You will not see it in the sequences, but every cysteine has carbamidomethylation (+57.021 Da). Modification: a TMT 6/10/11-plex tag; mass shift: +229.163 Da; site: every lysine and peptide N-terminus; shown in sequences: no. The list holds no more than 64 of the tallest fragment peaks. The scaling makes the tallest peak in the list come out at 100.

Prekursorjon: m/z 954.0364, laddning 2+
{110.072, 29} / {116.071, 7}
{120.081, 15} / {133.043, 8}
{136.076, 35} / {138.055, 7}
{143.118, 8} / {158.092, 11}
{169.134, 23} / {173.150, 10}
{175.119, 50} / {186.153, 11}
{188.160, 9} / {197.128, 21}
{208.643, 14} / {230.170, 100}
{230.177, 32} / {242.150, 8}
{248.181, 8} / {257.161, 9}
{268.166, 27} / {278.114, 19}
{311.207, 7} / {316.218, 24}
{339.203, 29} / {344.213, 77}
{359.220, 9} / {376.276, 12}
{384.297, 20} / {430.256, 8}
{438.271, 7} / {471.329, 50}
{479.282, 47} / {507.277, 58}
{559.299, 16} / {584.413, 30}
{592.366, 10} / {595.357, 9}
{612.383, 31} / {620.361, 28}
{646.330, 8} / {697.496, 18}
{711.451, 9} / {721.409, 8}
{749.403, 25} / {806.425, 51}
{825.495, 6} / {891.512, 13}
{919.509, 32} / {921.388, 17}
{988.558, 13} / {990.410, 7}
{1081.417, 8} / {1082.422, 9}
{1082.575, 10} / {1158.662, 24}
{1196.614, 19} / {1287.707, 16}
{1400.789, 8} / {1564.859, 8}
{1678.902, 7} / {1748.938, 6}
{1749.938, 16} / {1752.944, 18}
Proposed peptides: {"NYLEGIYNVPVAAVR": 0.99}
PTMs: only the fixed ones | Calculated monoisotopic mass: 1906.0515 Da | Bonds covered: 10 of 14 | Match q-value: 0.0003 | Protein's organism: Homo sapiens | Neutral mass: 1906.058 Da | Residues the ladder does not order: P10-V14
Matched peaks:
* 175.119 = y1
* 612.383 = y6
* 711.451 = y7
* 825.495 = y8
* 988.558 = y9
* 1158.662 = y11
* 1287.707 = y12
* 1400.789 = y13
* 344.213 = b1
* 507.277 = b2
* 620.361 = b3
* 749.403 = b4
* 806.425 = b5
* 919.509 = b6
* 1082.575 = b7
* 1196.614 = b8
* 158.092 = y1-17
* 257.161 = y2-17
* 595.357 = y6-17
* 316.218 = a1
* 479.282 = a2
* 592.366 = a3
* 721.409 = a4
* 891.512 = a6
* 169.134 = int(VP-28)
* 197.128 = int(VP)
* 242.150 = int(VAA)
* 268.166 = int(PVA)
* 278.114 = int(YN)
* 339.203 = int(PVAA)
* 438.271 = int(PVAAV)
* 136.076 = immonium Y
* 230.170 = cleaved tag

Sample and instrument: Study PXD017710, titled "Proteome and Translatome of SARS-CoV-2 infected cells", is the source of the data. The sample analysed here came from Homo sapiens. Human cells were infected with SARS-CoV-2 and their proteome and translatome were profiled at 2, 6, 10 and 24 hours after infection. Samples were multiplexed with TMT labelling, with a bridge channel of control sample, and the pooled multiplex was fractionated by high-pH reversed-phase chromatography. The proteins underwent trypsin digestion. MS/MS on Q Exactive HF, fragmentation by HCD.